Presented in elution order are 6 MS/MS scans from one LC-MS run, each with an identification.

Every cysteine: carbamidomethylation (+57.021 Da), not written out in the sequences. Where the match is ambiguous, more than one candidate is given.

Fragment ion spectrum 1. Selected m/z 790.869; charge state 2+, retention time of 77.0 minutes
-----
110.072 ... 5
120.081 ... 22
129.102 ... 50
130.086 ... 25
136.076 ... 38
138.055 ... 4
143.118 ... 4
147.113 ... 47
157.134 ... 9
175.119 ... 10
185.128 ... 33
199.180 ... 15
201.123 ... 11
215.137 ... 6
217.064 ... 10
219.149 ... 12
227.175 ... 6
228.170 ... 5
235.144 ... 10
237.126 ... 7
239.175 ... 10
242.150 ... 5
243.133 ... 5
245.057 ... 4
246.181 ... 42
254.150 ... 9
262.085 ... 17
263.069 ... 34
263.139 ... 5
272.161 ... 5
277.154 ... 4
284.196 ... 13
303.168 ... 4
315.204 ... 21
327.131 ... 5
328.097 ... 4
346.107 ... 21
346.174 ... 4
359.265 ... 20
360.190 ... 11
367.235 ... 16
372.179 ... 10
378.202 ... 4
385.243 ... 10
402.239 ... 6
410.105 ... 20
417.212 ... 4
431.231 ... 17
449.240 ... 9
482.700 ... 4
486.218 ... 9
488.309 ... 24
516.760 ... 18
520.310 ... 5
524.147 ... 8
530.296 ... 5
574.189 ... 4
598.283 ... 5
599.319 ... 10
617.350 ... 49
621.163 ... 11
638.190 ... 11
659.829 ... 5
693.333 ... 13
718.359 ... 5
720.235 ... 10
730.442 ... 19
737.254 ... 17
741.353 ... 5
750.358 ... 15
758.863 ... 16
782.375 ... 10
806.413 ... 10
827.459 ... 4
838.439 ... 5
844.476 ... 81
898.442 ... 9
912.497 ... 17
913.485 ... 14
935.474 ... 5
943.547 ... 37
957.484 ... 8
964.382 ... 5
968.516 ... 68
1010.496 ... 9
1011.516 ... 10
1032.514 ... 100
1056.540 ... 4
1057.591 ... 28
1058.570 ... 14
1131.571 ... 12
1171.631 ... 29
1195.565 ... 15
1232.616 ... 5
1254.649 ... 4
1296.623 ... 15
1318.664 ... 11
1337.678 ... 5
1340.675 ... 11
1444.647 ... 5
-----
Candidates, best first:
- M(+15.99)DM(+15.99)NNVNIEEIVK (secure, 99%)
Precursor neutral mass: 1579.723 Da
Matched peaks:
129.102: y1-H2O
130.086: y1-NH3
147.113: y1
228.170: y2-H2O
245.057: b2-H2O
246.181: y2
263.069: b2
346.107: b3-CH4SO
359.265: y3
372.179: int(IEE)
410.105: b3
486.218: int(NIEE)
488.309: y4
524.147: b4
574.189: b5-CH4SO
617.350: y5
621.163: b5-NH3
638.190: b5
659.829: y11 2+
720.235: b6-NH3
737.254: b6
758.863: prec-CH4SO 2+
827.459: y7-NH3
844.476: y7
943.547: y8
964.382: b8
1057.591: y9
1171.631: y10
1318.664: y11

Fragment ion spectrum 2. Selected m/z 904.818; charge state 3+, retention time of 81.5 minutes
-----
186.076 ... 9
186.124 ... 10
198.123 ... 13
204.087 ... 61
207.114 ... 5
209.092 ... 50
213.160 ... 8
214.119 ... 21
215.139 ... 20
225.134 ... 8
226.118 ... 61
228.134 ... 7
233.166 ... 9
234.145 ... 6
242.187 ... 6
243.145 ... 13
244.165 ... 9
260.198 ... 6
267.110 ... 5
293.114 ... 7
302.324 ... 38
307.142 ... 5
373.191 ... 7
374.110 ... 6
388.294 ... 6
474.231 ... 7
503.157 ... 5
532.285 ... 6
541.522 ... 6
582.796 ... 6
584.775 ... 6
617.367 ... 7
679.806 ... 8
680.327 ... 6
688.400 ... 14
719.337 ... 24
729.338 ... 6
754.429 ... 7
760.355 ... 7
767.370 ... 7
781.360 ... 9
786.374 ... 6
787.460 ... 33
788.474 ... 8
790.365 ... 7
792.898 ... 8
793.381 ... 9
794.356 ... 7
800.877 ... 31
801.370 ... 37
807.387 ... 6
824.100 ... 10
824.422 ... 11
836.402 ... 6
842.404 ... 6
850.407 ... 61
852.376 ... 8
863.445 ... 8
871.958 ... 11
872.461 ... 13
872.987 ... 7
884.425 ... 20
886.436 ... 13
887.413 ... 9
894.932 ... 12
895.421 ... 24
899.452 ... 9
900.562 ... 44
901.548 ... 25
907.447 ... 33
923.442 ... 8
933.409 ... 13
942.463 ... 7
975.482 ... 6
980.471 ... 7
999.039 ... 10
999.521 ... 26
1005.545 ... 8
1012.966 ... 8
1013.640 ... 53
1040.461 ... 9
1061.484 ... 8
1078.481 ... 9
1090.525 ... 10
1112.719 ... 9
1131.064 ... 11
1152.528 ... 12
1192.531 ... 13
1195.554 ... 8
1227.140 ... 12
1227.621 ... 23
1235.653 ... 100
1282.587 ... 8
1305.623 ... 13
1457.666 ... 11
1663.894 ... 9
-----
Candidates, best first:
- NKPQFTPHVDTGDYVIIVNADKIK (secure, 99%)
Precursor neutral mass: 2711.432 Da
Matched peaks:
225.134: b2-H2O
226.118: b2-NH3
242.187: y2-H2O
243.145: b2
260.198: y2
373.191: int(PQF)
388.294: y3
582.796: b10 2+
688.400: y6
719.337: b13 2+
787.460: y7
800.877: b14 2+
850.407: b15 2+
872.987: y16-H2O 2+
900.562: y8
999.039: y18 2+
1013.640: y9
1112.719: y10
1227.140: b22 2+
1235.653: y22 2+
1305.623: b12-NH3
1663.894: y15

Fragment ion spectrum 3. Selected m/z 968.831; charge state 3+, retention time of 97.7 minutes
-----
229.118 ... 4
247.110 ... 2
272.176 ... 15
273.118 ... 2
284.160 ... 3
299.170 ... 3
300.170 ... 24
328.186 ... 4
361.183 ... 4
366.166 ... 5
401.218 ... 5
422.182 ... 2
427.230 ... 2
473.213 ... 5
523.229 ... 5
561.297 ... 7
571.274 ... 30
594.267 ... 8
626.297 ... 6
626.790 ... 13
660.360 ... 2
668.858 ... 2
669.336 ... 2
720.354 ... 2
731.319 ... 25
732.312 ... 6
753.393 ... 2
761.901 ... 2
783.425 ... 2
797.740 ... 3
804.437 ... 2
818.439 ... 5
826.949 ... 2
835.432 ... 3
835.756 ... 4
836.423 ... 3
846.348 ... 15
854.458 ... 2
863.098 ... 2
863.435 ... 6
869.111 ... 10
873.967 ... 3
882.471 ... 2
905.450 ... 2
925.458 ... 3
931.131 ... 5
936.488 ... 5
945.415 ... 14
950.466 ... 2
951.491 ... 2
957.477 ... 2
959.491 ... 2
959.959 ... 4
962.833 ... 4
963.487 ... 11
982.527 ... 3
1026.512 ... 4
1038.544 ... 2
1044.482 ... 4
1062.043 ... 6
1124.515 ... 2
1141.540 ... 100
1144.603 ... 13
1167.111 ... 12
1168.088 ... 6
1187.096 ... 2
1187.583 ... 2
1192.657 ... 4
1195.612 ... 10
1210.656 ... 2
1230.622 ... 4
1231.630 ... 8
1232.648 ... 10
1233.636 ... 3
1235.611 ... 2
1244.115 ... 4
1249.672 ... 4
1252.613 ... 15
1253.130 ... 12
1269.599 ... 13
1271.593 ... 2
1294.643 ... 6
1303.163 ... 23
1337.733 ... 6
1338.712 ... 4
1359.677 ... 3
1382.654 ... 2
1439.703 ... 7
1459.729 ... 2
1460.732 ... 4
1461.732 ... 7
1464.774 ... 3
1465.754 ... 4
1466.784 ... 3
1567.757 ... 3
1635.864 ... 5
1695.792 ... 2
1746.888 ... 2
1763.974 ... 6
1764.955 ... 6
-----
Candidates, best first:
- LWTNGPIADKLQQGLQPVVDHATCSR (secure, 99%)
Precursor neutral mass: 2903.471 Da
Matched peaks:
272.176: a2
273.118: int(TNG)
299.170: int(QGL)
300.170: b2
366.166: y6 2+
401.218: b3
422.182: y3
427.230: int(LQQG)
473.213: y8 2+
523.229: y4
571.274: y10 2+
594.267: y5
626.297: y11-H2O 2+
626.790: y11-NH3 2+
660.360: b12-H2O 2+
669.336: b6
720.354: y13 2+
731.319: y6
753.393: b14-NH3 2+
761.901: b14 2+
818.439: b15 2+
835.432: b8-H2O
836.423: b8-NH3
846.348: y7
869.111: y24 3+
873.967: b16-NH3 2+
882.471: b16 2+
931.131: y25 3+
945.415: y8
950.466: b9-H2O
962.833: prec-H2O 3+
1026.512: y18 2+
1044.482: y9
1062.043: y19 2+
1124.515: y10-NH3
1141.540: y10
1167.111: y21 2+
1187.096: y22-NH3 2+
1195.612: y22 2+
1233.636: b23-NH3 2+
1244.115: y23-NH3 2+
1252.613: y23 2+
1269.599: y11
1294.643: y24-NH3 2+
1303.163: y24 2+
1337.733: b12
1439.703: y13
1465.754: b13
1567.757: y14
1635.864: b15
1695.792: y15
1746.888: b16-NH3

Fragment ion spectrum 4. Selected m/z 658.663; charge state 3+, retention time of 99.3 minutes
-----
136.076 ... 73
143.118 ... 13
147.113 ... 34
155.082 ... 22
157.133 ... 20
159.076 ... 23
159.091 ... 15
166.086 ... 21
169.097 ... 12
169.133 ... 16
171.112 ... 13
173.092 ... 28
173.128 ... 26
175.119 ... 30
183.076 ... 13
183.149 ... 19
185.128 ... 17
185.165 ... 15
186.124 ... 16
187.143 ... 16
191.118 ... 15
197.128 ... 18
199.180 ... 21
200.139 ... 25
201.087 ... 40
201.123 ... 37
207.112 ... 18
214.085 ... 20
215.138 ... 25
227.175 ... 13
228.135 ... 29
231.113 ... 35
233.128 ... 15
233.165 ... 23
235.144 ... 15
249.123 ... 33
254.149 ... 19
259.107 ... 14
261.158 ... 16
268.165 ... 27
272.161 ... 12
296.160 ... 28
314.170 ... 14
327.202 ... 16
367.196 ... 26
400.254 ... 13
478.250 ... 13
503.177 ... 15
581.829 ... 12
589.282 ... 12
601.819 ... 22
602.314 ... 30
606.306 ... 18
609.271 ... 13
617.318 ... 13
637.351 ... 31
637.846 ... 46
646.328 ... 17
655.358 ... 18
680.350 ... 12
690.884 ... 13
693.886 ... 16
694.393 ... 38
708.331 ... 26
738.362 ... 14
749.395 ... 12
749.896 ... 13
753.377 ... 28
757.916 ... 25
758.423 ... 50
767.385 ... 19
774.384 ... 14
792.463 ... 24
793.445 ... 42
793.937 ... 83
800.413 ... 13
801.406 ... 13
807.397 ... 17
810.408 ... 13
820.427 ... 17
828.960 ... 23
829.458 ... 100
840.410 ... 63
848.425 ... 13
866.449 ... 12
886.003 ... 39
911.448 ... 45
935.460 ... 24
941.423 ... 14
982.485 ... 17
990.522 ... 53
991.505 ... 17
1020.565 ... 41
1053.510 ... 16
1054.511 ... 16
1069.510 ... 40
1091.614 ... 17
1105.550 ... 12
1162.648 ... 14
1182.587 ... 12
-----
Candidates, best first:
- ASLATNSFLSAASFQETTK (secure, 99%)
Precursor neutral mass: 1972.967 Da
Matched peaks:
147.113: y1
159.076: b2
231.113: y4-NH3 2+
254.149: b3-H2O
272.161: b3
478.250: y4
589.282: y5-NH3
606.306: y5
753.377: y6
774.384: b8-H2O
807.397: y15-H2O 2+
840.410: y7
911.448: y8
982.485: y9
1069.510: y10
1182.587: y11

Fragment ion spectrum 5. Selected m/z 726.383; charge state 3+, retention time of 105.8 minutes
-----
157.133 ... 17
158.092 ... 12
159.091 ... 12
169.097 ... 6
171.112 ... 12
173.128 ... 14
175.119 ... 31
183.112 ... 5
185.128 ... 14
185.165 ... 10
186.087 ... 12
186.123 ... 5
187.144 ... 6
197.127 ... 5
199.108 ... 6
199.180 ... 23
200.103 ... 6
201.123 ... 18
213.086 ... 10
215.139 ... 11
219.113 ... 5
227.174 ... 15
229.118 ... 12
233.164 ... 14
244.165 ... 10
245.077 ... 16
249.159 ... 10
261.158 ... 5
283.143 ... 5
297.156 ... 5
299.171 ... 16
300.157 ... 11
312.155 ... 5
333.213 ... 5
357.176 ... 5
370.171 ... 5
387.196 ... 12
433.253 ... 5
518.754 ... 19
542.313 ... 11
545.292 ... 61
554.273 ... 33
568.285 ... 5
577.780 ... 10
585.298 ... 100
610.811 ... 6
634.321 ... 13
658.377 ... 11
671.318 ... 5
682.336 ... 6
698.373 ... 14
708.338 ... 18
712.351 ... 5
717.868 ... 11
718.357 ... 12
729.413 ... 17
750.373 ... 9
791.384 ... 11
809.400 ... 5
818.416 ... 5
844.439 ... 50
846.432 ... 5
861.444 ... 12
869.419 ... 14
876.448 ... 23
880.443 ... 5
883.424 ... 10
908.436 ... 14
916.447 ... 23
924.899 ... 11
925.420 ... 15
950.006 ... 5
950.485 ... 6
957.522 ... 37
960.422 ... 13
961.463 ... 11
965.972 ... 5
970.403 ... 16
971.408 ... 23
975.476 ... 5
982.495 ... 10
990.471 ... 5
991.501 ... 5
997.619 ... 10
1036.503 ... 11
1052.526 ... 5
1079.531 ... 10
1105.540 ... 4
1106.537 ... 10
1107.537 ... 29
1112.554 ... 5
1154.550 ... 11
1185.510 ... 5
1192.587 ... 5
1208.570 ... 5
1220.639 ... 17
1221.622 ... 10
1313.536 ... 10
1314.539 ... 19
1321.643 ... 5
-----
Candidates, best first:
- LYRPFCAQALIDAIPDSVK (secure, 99%)
Precursor neutral mass: 2176.127 Da
Matched peaks:
249.159: a2
300.157: int(IDA)
333.213: y3
433.253: b3
518.754: b8 2+
545.292: y5
554.273: b9 2+
610.811: b10 2+
658.377: y6
729.413: y7
844.439: y8
880.443: a7
908.436: b7
957.522: y9
1036.503: b8
1107.537: b9

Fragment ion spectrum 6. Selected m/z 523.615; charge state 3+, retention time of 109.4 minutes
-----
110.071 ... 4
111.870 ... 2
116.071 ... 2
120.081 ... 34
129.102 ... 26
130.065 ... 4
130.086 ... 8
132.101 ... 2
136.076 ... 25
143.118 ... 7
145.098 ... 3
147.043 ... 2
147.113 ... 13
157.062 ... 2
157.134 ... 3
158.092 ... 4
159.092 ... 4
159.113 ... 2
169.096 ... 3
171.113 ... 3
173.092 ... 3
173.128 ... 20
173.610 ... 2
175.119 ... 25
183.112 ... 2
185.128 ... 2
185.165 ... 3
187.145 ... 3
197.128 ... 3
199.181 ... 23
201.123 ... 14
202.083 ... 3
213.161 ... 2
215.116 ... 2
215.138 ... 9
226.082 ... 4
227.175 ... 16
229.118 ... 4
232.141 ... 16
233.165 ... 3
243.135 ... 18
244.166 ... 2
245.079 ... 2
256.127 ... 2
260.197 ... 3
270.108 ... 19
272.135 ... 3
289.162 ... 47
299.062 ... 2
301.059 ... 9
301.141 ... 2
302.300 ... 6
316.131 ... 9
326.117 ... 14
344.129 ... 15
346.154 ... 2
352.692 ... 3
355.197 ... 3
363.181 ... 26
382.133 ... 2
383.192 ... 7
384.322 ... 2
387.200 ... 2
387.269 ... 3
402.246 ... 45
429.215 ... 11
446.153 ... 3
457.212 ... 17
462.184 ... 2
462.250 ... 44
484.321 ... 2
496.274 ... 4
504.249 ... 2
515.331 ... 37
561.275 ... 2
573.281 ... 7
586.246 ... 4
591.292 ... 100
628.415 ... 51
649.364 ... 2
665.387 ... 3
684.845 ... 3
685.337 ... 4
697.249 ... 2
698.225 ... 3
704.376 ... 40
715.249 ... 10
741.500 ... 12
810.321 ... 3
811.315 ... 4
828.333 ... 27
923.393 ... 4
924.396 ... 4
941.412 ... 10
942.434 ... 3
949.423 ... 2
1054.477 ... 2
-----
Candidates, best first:
- ENSDPGDIIILLGGR (secure, 99%)
Precursor neutral mass: 1567.823 Da
Matched peaks:
158.092: y1-NH3
175.119: y1
215.116: y2-NH3
226.082: b2-H2O
232.141: y2
270.108: int(DPG)
272.135: y3-NH3
289.162: y3
383.192: int(PGDI)
402.246: y4
446.153: b4
496.274: int(PGDII)
515.331: y5
628.415: y6
697.249: b7-H2O
698.225: b7-NH3
715.249: b7
741.500: y7
810.321: b8-H2O
811.315: b8-NH3
828.333: b8
924.396: b9-NH3
941.412: b9

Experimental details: The digestion used trypsin.